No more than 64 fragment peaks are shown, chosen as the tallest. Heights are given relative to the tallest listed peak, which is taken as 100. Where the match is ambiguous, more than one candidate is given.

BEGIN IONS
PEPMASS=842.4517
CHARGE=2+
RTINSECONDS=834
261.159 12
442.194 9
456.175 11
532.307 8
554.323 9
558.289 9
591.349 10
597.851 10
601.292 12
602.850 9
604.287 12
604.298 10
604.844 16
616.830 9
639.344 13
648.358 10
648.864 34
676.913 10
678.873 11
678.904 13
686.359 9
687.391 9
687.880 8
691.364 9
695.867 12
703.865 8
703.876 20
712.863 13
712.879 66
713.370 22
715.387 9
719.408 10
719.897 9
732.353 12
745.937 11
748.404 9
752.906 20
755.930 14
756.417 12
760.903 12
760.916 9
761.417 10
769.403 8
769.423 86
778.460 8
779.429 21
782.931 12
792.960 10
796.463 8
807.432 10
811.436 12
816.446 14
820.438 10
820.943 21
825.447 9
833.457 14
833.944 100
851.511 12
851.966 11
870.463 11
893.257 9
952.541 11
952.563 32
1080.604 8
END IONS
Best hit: TPENLRLKQQSELQ
Assignment confidence: 0.99
PTMs: none; Monoisotopic mass: 1682.8951 Da; Mass error: -3.7 ppm; Explained intensity: 44%; Bonds covered: 7 of 13; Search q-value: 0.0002
Fragment annotation:
442.194  b(4)
532.307  b(9)-NH3++
604.298  y(5)
604.844  b(10)++
639.344  b(11)-H2O++
648.358  b(11)++
703.876  b(12)-H2O++
712.879  b(12)++
732.353  y(6)
760.903  b(13)-NH3++
769.423  b(13)++
782.931  y(13)-H2O++
807.432  b(7)-NH3
833.457  prec-H2O++
833.944  prec-NH3++
952.563  b(8)
1080.604  b(9)

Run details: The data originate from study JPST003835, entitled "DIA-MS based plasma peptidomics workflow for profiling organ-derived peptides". The sample derives from Mus musculus. Experimental condition: material: kidney; extract: endogenous peptide extract. The peptides were measured without protease digestion. Acquisition was done on timsTOF HT.